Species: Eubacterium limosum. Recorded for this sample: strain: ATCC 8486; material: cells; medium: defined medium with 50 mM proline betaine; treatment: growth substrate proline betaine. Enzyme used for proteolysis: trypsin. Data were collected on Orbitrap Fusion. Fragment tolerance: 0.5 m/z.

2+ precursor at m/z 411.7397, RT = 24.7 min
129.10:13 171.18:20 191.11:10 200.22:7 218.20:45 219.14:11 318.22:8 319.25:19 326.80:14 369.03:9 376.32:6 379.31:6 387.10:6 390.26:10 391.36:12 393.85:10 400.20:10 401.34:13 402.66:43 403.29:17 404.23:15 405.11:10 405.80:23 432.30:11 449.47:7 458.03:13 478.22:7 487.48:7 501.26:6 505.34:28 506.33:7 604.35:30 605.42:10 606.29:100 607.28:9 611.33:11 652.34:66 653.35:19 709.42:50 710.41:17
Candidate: LGFTGLSK
Conf.: 99%
Mods: none
Elemental formula: C38H63N9O11
Mass error: +0.2 ppm
Cleavages seen: 4 of 7
From protein: Transcription termination factor Rho (rho, A0AAC9QTK4)
Protein positions: 21-28
Protein's organism: Eubacterium limosum
Residues the ladder does not order: G5-K8
Assignments: 652.34 -> y6+, 709.42 -> y7+, 402.66 -> prec-H2O++, 505.34 -> y5+, 171.18 -> b2+, 653.35 -> y6+ iso1, 710.41 -> y7+ iso1, 404.23 -> y4+, 326.80 -> y6++, 129.10 -> y1-H2O+, 401.34 -> b4-H2O+, 318.22 -> b3+, 506.33 -> y5+ iso1